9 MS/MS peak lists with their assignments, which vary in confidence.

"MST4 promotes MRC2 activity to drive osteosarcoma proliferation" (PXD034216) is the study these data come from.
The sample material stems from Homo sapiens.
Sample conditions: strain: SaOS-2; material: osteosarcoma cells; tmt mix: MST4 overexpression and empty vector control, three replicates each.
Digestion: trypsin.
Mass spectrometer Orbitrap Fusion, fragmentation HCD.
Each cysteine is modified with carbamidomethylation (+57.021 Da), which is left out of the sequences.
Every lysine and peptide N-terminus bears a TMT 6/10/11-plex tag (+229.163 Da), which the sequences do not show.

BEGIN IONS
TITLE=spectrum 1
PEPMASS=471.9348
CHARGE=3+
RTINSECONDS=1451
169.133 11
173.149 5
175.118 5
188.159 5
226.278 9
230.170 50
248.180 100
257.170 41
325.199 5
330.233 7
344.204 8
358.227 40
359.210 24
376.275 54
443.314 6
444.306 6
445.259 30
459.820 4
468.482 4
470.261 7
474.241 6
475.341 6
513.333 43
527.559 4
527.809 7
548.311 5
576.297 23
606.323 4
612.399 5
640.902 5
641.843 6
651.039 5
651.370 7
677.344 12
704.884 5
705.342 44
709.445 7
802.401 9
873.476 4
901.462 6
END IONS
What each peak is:
- intact tag, 230.170
- y2++, 257.170
- y1, 376.275
- b2, 445.259
- y2, 513.333
- b3, 576.297
- y3, 612.399
- a4, 677.344
- b4, 705.342
- b5, 802.401
- b6, 901.462
Proposed sequence: NTMEPVHK
Estimated probability: 0.99
Mass error: -1.8 ppm; From protein: HMG box transcription factor BBX (BBX, Q8WY36); Position in protein: 792-799; Organism: Homo sapiens

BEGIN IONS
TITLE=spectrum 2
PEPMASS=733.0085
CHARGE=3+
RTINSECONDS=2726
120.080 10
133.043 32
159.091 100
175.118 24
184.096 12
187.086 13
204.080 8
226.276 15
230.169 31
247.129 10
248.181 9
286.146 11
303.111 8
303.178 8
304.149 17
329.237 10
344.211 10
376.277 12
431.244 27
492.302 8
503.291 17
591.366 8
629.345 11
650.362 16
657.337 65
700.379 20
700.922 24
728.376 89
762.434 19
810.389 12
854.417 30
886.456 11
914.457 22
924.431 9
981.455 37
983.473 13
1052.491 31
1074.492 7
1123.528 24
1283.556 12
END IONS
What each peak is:
- Imm-F, 120.080
- Imm-C(cam), 133.043
- Imm-W, 159.091
- y1, 175.118
- intact tag, 230.169
- y2-NH3, 286.146
- CAA internal, 303.111
- y2, 303.178
- b1, 344.211
- b2, 431.244
- y4, 503.291
- a4, 629.345
- y5, 650.362
- b4, 657.337
- a5, 700.379
- b5, 728.376
- y6, 810.389
- a6, 886.456
- b6, 914.457
- y7, 924.431
- y8, 981.455
- y9, 1052.491
- b7, 1074.492
- y10, 1123.528
- y11, 1283.556
Proposed sequence: NSPEAWCAAGNCFSLQR
Estimated probability: 0.99
Mass error: -0.3 ppm; From protein: Cell division cycle protein 27 homolog (CDC27, P30260); Position in protein: 565-581; Organism: Homo sapiens

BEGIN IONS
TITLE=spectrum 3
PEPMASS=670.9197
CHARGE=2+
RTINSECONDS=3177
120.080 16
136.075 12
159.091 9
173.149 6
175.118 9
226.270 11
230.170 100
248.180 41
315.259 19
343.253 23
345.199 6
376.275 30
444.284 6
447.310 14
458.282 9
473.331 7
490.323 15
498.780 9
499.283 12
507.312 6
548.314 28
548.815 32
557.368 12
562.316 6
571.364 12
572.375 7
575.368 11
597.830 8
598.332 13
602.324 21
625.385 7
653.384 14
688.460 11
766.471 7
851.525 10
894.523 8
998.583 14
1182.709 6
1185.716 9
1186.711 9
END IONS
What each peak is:
- Imm-F, 120.080
- Imm-Y, 136.075
- intact tag, 230.170
- a1, 315.259
- b1, 343.253
- y1, 376.275
- y2, 447.310
- b2, 490.323
- y3, 575.368
- a3, 625.385
- b3, 653.384
- y4, 688.460
- b4, 766.471
- y5, 851.525
- b5, 894.523
- y6, 998.583
Proposed sequence: IFYLQAK
Estimated probability: 0.99
Mass error: -1.6 ppm; From protein: Urea transporter 1 (SLC14A1, Q13336); Position in protein: 375-381; Organism: Homo sapiens

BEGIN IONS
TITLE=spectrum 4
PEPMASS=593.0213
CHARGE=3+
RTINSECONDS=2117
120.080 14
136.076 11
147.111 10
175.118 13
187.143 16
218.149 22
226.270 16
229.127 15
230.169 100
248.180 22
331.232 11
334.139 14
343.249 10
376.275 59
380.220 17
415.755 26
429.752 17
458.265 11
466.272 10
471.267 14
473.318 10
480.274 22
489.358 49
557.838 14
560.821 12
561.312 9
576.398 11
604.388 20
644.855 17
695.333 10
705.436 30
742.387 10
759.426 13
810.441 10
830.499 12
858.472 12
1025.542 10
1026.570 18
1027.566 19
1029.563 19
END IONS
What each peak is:
- intact tag, 230.169
- y1, 376.275
- b5++, 380.220
- b6++, 429.752
- b7-H2O++, 471.267
- b7++, 480.274
- y2, 489.358
- y3, 604.388
- b10++, 644.855
- y4, 705.436
- b5, 759.426
Proposed sequence: RSTQGVTLTDLK
Estimated probability: 0.99
Mass error: -5.1 ppm; From protein: Protein phosphatase 1 regulatory subunit 12C (PPP1R12C, Q9BZL4); Position in protein: 558-569; Organism: Homo sapiens

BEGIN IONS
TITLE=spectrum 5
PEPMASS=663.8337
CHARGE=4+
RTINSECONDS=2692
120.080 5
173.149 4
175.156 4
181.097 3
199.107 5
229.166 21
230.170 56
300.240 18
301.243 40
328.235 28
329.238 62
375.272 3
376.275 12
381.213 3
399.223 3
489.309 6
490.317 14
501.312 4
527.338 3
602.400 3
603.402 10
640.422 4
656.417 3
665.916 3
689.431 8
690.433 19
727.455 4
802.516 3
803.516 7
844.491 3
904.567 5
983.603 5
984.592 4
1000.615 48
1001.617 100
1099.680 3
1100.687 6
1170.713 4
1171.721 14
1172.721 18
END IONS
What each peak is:
- Imm-F, 120.080
- intact tag, 230.170
- y1, 376.275
- y3, 603.402
Proposed sequence: CEHDGVM[Oxidation]TGANGEVSFINIK
Estimated probability: 0.60
Close rivals: something unlisted, probability 0.40

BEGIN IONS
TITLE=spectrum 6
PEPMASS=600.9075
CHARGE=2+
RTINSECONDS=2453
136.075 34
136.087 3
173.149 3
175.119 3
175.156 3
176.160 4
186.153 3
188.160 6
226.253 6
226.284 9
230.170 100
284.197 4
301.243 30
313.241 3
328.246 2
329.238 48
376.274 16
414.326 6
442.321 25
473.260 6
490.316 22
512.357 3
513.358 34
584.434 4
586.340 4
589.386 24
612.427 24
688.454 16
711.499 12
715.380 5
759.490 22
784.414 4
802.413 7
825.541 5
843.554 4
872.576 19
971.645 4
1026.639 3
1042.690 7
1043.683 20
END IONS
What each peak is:
- intact tag, 230.170
- IAV internal, 284.197
- a1, 301.243
- b1, 329.238
- y1, 376.274
- a2, 414.326
- b2, 442.321
- y2, 490.316
- b3, 513.358
- a4, 584.434
- y3, 589.386
- b4, 612.427
- y4, 688.454
- b5, 711.499
- y5, 759.490
- b6, 825.541
- y6, 872.576
Proposed sequence: VIAVVNK
Estimated probability: 0.99
Mass error: -0.2 ppm; From protein: Afadin (AFDN, P55196); Position in protein: 663-669; Organism: Homo sapiens

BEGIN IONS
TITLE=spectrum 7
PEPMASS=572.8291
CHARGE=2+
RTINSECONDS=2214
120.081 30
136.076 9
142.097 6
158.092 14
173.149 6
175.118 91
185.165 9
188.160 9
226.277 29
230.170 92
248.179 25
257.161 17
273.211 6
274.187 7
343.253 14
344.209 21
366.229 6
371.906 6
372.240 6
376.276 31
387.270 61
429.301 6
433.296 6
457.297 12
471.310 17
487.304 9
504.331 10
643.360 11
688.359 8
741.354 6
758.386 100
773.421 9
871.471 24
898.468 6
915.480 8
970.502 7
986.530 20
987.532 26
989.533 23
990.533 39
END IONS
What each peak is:
- y1-NH3, 158.092
- y1, 175.118
- intact tag, 230.170
- y2-NH3, 257.161
- y2, 274.187
- b1, 344.209
- y3, 387.270
- a2, 429.301
- b2, 457.297
- b4, 643.360
- y6, 688.359
- b5-NH3, 741.354
- b5, 758.386
- b6, 871.471
Proposed sequence: NLDADLVR
Estimated probability: 0.99
Mass error: -1.2 ppm; From protein: Putative RNA-binding protein 15B (RBM15B, Q8NDT2); Position in protein: 522-529; Organism: Homo sapiens

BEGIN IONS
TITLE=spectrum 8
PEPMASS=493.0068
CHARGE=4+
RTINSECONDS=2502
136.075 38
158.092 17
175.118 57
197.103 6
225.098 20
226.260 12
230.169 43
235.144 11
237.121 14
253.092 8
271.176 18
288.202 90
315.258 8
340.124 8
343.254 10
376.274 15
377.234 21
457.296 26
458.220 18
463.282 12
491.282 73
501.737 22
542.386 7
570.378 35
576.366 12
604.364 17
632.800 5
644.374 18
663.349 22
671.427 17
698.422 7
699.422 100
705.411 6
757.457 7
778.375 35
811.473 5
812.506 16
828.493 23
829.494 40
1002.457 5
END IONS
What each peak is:
- Imm-Y, 136.075
- intact tag, 230.169
- SHD internal, 340.124
- y1, 376.274
- b1, 377.234
- y6++, 458.220
- a2, 463.282
- b2, 491.282
- y7++, 501.737
- a3, 576.366
- b3, 604.364
- y9++, 632.800
- y4, 663.349
- b4, 705.411
- y5, 778.375
- y7, 1002.457
Proposed sequence: FNLTYVSHDGDDK
Estimated probability: 0.99
Mass error: -0.7 ppm; From protein: Threonine--tRNA ligase 1, cytoplasmic (TARS1, P26639); Position in protein: 571-583; Organism: Homo sapiens

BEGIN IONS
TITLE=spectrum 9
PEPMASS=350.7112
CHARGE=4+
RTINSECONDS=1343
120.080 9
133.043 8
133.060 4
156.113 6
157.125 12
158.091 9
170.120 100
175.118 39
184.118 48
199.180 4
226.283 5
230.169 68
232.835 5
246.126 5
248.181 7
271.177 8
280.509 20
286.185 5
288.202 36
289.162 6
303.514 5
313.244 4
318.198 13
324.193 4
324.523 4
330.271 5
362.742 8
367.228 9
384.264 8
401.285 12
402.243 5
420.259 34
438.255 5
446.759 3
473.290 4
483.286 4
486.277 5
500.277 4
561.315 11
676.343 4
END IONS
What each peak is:
- Imm-C(cam), 133.043
- y1-NH3, 158.091
- y1, 175.118
- b1++, 184.118
- intact tag, 230.169
- y2-NH3, 271.177
- b3+++, 280.509
- y2, 288.202
- b2++, 362.742
- b1, 367.228
- y3-NH3, 384.264
- y3, 401.285
- b3++, 420.259
- KD internal, 473.290
- b4++, 500.277
- y4, 561.315
- y5, 676.343
Proposed sequence: HKDCLLR
Estimated probability: 0.99
Mass error: -1.0 ppm; From protein: DNA ligase 3 (LIG3, P49916); Position in protein: 258-264; Organism: Homo sapiens